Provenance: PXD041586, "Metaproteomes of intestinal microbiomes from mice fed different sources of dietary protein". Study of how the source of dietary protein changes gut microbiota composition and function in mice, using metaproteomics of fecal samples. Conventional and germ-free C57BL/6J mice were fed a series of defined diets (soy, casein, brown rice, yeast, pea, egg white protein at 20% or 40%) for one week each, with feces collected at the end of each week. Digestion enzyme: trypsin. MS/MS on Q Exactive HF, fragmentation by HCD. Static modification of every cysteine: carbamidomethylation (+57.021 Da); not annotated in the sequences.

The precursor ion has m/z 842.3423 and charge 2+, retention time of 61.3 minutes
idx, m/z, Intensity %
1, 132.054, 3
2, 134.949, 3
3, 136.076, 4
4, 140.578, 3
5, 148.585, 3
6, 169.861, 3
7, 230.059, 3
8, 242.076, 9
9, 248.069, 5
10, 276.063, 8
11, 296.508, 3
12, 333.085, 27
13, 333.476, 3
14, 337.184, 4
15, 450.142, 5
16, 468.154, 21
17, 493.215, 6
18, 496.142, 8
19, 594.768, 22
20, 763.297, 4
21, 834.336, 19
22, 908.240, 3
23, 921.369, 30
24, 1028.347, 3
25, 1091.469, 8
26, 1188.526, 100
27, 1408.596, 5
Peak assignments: 493.215: y4, 834.336: y7, 921.369: y8, 1091.469: y10, 1188.526: y11, 594.768: y11 2+, 1408.596: y13, 276.063: b2, 333.085: b3, 496.142: b4, 763.297: b7, 248.069: a2, 468.154: a4, 136.076: imm. Y
Possible peptides:
1. N(+0.98)CGYPGISPEDCASR [99%]
Formula: C67H102N20O27S2
Monoisotopic mass: 1682.6665 Da
Mass error: +2.1 ppm
Matched intensity: 85%
Bond coverage: 7 of 14
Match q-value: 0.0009
Observed mass: 1682.670 Da
Residues whose order the peaks leave open: N1-C2, G6-I7, P9-D11, C12-R15